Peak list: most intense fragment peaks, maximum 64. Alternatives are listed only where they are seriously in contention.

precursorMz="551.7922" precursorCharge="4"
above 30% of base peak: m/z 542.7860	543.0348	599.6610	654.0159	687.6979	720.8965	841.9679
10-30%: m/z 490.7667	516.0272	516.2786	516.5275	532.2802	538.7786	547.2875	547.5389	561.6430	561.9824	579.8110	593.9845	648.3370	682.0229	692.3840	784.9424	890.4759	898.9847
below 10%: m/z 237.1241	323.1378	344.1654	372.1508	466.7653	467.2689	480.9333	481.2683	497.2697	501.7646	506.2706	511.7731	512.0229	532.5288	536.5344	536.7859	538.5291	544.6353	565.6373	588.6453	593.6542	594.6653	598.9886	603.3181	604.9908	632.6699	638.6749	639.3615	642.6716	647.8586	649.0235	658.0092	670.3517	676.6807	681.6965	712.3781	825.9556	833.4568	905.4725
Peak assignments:
y7 2+ 466.7653
y12 3+ 480.9333
y12 3+ isotope 481.2683
y16 4+ 490.7667
y17 4+ 516.0272
y17 4+ isotope 516.2786
y17 4+ 2nd isotope 516.5275
prec-H2O 4+ 547.2875
prec-NH3 4+ 547.5389
y14 3+ 561.6430
y14 3+ isotope 561.9824
y9 2+ 579.8110
y15 3+ 599.6610
y16 3+ 654.0159
y17 3+ 687.6979
y11 2+ 692.3840
y12-NH3 2+ 712.3781
y12 2+ 720.8965
y13 2+ 784.9424
y14-NH3 2+ 833.4568
y14 2+ 841.9679
y15-NH3 2+ 890.4759
y15 2+ 898.9847
Proposed sequence: [+42.0106]-TTYNNKGPKPERGRFLHF (prob. 99%)
Error: +5.0 ppm
Intensity explained: 59%
Backbone bonds with an ion: 9 of 17
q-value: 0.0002
Species: Mus musculus

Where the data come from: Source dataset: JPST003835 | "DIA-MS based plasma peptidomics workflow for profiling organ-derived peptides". Sample organism: Mus musculus. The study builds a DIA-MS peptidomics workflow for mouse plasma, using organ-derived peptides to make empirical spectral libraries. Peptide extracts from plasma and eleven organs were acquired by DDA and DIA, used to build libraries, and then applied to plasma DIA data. Sample conditions: material: liver; extract: endogenous peptide extract. No protease was used to prepare these peptides. The instrument was timsTOF HT.